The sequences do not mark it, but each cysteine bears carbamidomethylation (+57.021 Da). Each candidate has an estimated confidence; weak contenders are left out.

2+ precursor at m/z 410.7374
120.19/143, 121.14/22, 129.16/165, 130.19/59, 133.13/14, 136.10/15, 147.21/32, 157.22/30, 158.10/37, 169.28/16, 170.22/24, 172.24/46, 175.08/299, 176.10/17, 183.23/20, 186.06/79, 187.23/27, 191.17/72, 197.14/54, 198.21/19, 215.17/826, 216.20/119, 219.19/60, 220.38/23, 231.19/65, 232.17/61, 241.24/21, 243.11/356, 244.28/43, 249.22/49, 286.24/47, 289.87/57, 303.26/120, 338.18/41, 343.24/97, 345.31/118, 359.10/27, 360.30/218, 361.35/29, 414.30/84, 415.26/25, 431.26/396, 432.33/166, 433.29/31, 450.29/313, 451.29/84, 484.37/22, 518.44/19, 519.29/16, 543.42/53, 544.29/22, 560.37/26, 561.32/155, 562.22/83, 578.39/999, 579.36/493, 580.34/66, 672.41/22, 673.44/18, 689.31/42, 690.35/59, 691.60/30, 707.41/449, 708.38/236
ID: IEFAGRK (almost certain)
Elemental formula: C37H61N11O10 | Mass error: -0.0 ppm | Backbone bonds with an ion: 6 of 6 | Residues the ladder does not order: none
Fragment ions:
y5+	578.39
a2+	215.17
y5+ M+1	579.36
y6+	707.41
y4+	431.26
b2+	243.11
y6+ M+1	708.38
y3+	360.30
y1-H2O+	129.16
y5-NH3+	561.32
immonium F	120.19
y2+	303.26
y6-H2O++	345.31
y3-NH3+	343.24
y4-NH3+	414.30
y6-NH3+	690.35
y2-NH3+	286.24
y6-H2O+	689.31
y1+	147.21
y3+ M+1	361.35
y5-H2O+	560.37
y4-NH3+ M+1	415.26

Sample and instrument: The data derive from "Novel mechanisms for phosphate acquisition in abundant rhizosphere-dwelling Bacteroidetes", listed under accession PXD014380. Organism: Flavobacterium sp. 316. Conditions of this sample: strain: DSM2064 (UW101); treatment: phosphate deplete; dose: 50 µM KH2PO4; medium: Minimal A medium with glucose. Proteolysis: trypsin. The spectra were recorded on Orbitrap Fusion ETD. Fragment m/z values are accurate only to about 0.5.